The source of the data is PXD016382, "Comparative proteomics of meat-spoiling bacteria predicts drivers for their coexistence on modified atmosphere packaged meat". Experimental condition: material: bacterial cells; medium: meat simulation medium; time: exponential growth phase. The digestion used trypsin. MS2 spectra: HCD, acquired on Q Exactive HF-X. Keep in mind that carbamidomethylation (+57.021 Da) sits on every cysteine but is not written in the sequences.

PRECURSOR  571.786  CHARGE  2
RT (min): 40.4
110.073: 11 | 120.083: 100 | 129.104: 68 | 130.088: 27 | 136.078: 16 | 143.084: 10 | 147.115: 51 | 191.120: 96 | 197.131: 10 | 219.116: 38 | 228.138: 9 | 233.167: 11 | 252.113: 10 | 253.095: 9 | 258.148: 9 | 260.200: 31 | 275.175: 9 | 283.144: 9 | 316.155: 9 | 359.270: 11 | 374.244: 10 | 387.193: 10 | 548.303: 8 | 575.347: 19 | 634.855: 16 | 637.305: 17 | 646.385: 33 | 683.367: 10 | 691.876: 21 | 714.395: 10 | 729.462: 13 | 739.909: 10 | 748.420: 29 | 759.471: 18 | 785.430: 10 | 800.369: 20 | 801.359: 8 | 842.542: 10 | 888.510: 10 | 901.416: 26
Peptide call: AAVTYFDAER
ID confidence: likely, 65%
Alternatives: none of these (unlikely, 35%)
Neutral mass: 1141.557 Da
Explained peaks: immonium F 120.083, immonium Y 136.078, b2 143.084, y5 637.305, y6 800.369, y7 901.416